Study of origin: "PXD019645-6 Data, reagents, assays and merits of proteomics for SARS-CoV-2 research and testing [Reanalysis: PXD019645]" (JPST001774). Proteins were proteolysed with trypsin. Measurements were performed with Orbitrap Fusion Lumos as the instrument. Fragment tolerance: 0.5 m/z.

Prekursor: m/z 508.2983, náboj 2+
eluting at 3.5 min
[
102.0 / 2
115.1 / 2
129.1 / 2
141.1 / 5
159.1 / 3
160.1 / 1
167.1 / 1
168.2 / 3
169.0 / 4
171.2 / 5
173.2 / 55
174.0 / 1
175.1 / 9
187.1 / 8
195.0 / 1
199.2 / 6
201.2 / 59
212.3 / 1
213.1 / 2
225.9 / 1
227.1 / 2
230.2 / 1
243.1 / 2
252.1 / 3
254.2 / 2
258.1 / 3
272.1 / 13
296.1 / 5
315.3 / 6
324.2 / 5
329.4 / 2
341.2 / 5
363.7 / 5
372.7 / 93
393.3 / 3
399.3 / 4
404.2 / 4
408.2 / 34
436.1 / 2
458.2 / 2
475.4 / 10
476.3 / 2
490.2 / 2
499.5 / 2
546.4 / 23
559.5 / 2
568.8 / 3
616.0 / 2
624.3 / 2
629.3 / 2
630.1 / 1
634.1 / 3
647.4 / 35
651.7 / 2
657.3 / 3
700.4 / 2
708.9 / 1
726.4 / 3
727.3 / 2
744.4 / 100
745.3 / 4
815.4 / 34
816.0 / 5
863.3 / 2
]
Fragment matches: {"a2": 173.2, "y1": 175.1, "b2": 201.2, "b3-H2O": 254.2, "b3": 272.1, "y6 2+": 324.2, "a4": 341.2, "y7 2+": 372.7, "y3": 404.2, "y8 2+": 408.2, "y4": 475.4, "y4 iso1": 476.3, "y5": 546.4, "y6": 647.4, "y7-H2O": 726.4, "y7": 744.4, "y7 iso1": 745.3, "y8": 815.4}
Possible sequences:
1. SLAPTAATKR (0.99)
Mods: none | Molecular formula: C43H78N14O14 | Monoisotopic mass: 1014.5822 Da | Precursor mass error: -0.1 ppm | Share of listed intensity explained: 79% | Bond coverage: 7 of 9 | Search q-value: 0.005 | Precursor neutral mass: 1014.582 Da | Stretches of unproven order: S1-L2, T8-K9